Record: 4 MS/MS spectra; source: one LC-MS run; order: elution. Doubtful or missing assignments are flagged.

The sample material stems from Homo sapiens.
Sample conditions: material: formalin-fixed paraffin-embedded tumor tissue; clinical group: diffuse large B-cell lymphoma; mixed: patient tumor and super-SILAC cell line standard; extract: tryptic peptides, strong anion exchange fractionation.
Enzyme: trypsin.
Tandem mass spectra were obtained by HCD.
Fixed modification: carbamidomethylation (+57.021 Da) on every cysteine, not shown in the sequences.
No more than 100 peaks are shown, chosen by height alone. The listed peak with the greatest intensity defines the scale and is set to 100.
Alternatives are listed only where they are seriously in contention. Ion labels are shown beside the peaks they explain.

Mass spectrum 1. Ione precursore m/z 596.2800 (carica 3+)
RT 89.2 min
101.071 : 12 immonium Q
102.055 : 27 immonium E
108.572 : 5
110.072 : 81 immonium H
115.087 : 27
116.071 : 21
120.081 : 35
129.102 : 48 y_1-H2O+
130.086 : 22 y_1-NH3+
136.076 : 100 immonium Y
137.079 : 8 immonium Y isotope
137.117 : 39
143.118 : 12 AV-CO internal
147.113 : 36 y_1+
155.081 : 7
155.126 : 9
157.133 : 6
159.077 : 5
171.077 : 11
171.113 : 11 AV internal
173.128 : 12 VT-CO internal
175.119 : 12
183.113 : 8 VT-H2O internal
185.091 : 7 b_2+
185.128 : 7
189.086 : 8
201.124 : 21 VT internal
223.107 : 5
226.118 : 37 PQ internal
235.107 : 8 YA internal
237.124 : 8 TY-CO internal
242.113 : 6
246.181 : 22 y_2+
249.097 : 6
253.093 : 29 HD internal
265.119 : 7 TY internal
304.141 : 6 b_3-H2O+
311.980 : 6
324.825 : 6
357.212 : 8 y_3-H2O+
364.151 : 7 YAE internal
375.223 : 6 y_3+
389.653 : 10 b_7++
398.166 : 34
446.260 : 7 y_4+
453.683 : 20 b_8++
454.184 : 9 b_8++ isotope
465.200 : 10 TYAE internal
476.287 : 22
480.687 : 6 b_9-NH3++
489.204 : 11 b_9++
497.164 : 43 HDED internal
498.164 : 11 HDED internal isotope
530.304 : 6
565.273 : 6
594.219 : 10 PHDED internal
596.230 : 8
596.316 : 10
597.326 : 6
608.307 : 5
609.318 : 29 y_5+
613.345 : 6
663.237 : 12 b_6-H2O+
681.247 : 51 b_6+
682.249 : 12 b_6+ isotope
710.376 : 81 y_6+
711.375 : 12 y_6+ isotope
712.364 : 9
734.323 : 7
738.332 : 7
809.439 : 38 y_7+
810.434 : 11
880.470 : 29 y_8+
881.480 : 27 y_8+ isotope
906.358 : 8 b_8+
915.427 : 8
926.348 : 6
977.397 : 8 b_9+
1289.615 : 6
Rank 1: SPHDEDPQAVTYAEVK isolated at M+1
P(correct): 90%
Alternative assignments: none
Formula: C77H116N20O29; Calculated monoisotopic mass: 1784.8217 Da; Measured neutral mass: 1785.818 Da (M+1 peak); Residues whose order the peaks leave open: S1-P2, H3-D6

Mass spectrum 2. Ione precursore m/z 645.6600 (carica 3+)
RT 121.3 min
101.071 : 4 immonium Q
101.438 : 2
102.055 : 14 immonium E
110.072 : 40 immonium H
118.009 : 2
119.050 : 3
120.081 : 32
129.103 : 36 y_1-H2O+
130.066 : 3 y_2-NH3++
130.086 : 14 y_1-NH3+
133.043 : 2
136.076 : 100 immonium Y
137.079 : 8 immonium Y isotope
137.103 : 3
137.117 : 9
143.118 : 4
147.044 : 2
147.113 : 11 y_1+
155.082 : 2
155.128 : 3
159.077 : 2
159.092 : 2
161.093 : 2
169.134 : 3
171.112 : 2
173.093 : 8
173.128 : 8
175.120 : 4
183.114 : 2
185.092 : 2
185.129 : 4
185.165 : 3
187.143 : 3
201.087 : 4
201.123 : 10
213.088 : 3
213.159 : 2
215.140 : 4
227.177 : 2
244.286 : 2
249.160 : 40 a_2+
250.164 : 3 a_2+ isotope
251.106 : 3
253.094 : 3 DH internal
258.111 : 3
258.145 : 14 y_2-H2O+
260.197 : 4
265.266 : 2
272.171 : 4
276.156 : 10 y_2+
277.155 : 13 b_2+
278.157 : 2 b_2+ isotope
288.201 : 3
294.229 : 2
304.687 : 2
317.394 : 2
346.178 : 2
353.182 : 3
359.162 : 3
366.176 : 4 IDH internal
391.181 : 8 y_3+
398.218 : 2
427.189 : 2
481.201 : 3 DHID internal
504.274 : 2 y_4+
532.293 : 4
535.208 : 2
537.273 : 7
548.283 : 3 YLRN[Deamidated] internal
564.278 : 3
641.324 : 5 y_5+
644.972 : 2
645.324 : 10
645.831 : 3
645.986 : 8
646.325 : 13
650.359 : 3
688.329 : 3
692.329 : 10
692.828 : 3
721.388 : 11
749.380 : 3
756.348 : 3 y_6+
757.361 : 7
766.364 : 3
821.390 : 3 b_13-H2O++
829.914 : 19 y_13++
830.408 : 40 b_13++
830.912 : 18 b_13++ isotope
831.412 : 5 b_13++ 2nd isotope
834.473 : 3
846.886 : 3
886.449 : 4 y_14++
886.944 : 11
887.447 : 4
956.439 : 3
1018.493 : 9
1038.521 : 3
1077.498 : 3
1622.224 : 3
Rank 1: YLYLRN[Deamidated]NQIDHIDEK
P(correct): 50%
Alternative assignments: YLYLRNN[Deamidated]QIDHIDEK 25%; YLYLRNNQ[Deamidated]IDHIDEK 20%
The fragments leave the site open.
Measured neutral mass: 1933.958 Da

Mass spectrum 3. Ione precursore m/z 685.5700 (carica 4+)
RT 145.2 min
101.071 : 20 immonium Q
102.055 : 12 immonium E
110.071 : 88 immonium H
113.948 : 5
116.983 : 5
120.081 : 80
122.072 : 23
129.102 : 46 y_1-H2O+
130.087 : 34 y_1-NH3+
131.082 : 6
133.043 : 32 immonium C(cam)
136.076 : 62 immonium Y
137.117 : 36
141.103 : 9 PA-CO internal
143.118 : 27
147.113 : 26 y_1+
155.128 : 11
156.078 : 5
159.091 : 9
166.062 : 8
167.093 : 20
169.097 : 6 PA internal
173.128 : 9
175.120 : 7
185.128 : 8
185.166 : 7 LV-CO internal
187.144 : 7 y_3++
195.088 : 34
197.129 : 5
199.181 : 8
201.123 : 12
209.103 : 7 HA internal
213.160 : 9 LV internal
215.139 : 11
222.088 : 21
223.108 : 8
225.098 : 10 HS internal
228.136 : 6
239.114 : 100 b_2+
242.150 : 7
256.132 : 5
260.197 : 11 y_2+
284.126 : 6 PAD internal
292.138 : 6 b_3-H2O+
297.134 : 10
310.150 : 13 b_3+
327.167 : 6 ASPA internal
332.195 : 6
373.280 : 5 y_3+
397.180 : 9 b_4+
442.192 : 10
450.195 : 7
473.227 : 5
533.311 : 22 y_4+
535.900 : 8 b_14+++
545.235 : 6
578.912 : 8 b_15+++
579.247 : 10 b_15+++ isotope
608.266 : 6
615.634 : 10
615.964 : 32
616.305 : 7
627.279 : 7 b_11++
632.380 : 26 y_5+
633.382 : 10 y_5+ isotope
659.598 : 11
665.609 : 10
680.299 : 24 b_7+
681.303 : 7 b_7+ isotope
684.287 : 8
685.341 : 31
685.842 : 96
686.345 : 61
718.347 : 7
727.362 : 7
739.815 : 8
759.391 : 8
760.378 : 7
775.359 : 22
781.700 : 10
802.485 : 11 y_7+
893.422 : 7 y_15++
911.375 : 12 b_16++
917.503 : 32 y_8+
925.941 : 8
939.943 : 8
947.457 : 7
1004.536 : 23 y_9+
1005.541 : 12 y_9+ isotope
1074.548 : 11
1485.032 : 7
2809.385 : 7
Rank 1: THASPADLCHYHSQESDGLVCLLK isolated at M+1
P(correct): 75%
Alternative assignments: THASPADLCHYHSQ[Deamidated]ESDGLVCLLK 15%
Deamidation and a 13C precursor both add about 1 Da.
Measured neutral mass: 2738.251 Da (M+1 peak)

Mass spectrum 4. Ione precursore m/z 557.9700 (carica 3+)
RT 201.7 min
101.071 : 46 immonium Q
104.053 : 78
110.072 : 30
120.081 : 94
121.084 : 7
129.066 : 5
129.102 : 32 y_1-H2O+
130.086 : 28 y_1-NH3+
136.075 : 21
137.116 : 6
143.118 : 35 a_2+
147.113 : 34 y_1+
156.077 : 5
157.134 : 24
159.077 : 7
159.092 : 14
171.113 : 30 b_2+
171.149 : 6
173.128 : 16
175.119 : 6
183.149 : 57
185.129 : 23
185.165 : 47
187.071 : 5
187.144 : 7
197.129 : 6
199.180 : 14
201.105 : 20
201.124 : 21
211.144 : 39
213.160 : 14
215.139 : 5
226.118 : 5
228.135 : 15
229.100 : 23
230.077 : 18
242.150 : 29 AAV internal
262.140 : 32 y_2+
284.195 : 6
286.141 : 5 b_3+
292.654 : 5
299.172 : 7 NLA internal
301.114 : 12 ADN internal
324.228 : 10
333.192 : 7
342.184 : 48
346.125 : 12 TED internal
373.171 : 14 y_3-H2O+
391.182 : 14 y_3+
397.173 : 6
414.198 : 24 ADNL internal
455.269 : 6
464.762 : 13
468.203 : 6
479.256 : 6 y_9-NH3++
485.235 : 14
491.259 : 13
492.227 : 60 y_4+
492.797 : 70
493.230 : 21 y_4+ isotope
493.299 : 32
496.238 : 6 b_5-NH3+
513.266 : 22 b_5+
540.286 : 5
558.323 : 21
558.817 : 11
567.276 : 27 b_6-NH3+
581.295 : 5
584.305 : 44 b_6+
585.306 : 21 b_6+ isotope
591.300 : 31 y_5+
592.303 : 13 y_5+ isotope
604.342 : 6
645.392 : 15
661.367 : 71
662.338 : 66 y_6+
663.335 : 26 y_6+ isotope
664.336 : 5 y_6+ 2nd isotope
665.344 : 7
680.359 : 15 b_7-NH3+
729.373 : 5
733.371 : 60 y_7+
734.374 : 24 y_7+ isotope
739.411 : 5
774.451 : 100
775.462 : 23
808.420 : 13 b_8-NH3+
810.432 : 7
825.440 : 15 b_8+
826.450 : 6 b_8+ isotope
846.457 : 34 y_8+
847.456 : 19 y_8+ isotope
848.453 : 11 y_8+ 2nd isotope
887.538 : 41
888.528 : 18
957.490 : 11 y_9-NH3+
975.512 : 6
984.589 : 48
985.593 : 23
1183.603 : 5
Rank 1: VADNLAIQLAAVTEDK isolated at M+1
P(correct): 90%
Alternative assignments: none
Formula: C72H123N19O26; Calculated monoisotopic mass: 1669.8887 Da; Measured neutral mass: 1670.888 Da (M+1 peak); Residues whose order the peaks leave open: V1-A2, N4-L5, I7-Q8